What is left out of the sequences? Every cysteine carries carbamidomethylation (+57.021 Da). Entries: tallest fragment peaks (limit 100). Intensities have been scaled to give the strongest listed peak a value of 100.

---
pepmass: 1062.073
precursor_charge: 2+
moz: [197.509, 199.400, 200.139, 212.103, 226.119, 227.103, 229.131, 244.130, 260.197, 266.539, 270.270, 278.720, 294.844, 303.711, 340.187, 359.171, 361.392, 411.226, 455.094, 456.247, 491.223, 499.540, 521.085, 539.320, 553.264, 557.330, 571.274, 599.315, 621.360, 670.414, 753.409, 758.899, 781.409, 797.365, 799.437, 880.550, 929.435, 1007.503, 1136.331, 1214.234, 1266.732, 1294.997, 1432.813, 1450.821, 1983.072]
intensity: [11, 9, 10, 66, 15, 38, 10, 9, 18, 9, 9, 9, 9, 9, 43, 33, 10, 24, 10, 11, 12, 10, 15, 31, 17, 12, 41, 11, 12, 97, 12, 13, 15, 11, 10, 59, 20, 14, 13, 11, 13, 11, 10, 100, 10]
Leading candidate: VGSAPNFPSGTIDPIPEIAKL (prob. 90%)
Theoretical neutral mass: 2122.1310 Da; Protein: Sphingosine-1-phosphate lyase (spl-1, Q9Y194); Residues: 279-299; Species: Caenorhabditis elegans; Stretches of unproven order: V1-S3, A4-F7, P8-S9, G10-D13, P14-I15, P16-A19, K20-L21
Fragment matches: 226.119 b(3)-H2O | 244.130 b(3) | 260.197 y(2) | 340.187 IPE internal | 359.171 PNF internal | 411.226 PEIA internal | 456.247 PSGTI internal | 539.320 PEIAK internal | 571.274 PSGTID internal | 621.360 PIPEIA internal | 670.414 y(6) | 880.550 y(8) | 1266.732 y(12) | 1432.813 y(14)-H2O | 1450.821 y(14)

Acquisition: The sample comes from Caenorhabditis elegans. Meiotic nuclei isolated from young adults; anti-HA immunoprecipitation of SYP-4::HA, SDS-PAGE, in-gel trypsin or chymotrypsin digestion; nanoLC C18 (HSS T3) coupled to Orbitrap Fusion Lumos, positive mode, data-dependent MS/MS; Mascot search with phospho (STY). Experimental condition: strain: syp-4::ha(ie29); gfp::cosa-1(meIs8); genotype: HA-tagged SYP-4, GFP-tagged COSA-1; material: meiotic nuclei from germline; time: young adult (48 hours after L1); medium: peptone-enriched nematode growth medium with E. coli OP50; treatment: bait: anti-HA antibody (SYP-4::HA); extract: anti-HA immunoprecipitation, in-gel digestion. Protease for the digest: chymotrypsin.